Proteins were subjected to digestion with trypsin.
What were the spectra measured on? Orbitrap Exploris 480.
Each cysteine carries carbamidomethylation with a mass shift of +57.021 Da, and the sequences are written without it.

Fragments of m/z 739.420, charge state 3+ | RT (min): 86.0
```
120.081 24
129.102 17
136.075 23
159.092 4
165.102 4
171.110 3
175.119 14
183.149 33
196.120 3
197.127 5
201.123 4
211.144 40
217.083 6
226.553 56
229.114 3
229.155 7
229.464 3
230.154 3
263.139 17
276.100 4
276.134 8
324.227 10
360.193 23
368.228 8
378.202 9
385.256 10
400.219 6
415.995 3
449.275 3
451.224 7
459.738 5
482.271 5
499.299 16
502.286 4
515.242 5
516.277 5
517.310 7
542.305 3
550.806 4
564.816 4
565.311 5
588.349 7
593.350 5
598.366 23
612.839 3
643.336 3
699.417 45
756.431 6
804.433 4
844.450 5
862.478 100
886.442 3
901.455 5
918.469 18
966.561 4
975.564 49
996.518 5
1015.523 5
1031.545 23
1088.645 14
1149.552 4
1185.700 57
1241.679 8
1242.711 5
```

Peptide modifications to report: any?
No, none.

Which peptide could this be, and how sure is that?
FQKLASENLPLIYTVNPLR, near certain

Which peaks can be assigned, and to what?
{"imm F": 120.08, "imm Y": 136.08, "y1": 175.12, "internal LP-28": 183.15, "internal TV": 201.12, "internal LP": 211.14, "internal SE": 217.08, "b2": 276.13, "internal LPL": 324.23, "internal IYT-18": 360.19, "y3-17": 368.23, "internal IYT": 378.20, "y3": 385.26, "b8-17^2": 451.22, "b8^2": 459.74, "y4-17": 482.27, "y4": 499.30, "b9^2": 516.28, "b4": 517.31, "b5": 588.35, "y10^2": 593.35, "y5": 598.37, "b11-17^2": 612.84, "y6": 699.42, "b7": 804.43, "y7": 862.48, "b8": 918.47, "y8": 975.56, "b9": 1031.55, "y9": 1088.65, "y10": 1185.70, "b11": 1241.68}